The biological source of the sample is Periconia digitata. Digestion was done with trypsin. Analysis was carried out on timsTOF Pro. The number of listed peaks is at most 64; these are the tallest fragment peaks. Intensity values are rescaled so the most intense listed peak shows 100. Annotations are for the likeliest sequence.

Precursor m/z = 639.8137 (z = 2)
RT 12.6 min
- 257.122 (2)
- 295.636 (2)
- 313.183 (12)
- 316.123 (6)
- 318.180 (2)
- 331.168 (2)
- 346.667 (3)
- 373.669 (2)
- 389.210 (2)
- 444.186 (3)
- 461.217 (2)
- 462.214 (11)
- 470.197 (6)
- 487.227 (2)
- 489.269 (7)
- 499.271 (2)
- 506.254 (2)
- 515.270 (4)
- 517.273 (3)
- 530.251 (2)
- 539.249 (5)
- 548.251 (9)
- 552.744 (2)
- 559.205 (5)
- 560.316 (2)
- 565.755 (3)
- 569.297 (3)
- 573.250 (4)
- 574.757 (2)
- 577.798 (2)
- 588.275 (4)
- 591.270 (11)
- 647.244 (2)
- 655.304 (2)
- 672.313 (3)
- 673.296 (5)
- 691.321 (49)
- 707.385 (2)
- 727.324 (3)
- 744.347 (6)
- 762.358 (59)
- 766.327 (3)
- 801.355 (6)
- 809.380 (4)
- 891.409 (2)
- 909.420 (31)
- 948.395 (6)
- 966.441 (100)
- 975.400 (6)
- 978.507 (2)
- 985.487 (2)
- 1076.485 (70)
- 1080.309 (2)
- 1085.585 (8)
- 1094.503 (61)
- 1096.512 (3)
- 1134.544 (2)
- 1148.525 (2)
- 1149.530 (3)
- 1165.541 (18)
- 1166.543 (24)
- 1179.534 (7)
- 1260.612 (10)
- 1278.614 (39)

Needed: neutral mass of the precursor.
1277.613 Da, i.e. (m/z − 1.00728) × 2.

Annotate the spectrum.
462.21: y4+, 691.32: y6+, 762.36: y7+, 909.42: y8+, 966.44: y9+, 1094.50: y10+, 1165.54: y11+, 313.18: b3+, 517.27: b5+, 573.25: y5-NH3+, 744.35: y7-H2O+, 891.41: y8-H2O+, 1076.49: y10-H2O+, 574.76: y11-NH3++, 257.12: internal AQG, 1166.54: y11+ 13C

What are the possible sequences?
LAQGFATQGEEK - 99%

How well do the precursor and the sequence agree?
The expected m/z is 639.8199, making the error -9.6 ppm.

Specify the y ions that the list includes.
y4, y6, y7, y8, y9, y10 and y11.

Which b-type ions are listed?
b3 and b5.

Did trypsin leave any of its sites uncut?
There are none.